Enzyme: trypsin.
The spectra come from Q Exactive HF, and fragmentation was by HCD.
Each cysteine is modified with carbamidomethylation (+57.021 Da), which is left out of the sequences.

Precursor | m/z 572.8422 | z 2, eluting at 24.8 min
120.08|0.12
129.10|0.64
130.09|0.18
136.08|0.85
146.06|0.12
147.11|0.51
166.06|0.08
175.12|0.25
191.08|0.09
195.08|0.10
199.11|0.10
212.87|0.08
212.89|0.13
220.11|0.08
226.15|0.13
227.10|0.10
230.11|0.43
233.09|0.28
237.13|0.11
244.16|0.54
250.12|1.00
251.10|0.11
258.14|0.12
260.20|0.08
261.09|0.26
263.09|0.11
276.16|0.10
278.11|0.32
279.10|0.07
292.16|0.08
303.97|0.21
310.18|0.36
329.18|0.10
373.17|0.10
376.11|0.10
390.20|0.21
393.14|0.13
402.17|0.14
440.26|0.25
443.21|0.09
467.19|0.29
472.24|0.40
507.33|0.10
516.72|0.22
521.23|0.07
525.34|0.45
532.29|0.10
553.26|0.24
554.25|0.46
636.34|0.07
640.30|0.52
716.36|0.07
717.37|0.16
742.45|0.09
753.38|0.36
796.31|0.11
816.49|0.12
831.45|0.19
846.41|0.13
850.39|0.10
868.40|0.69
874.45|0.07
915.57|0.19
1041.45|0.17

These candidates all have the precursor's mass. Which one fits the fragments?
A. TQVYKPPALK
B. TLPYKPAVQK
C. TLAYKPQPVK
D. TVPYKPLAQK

A, peptide TQVYKPPALK.

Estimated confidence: 99%
Fragment matches:
136.08  imm(Y)
129.10  y1-H2O
147.11  y1
525.34  y5
230.11  b2
915.57  y8
130.09  y1-NH3
816.49  y7
329.18  b3
260.20  y2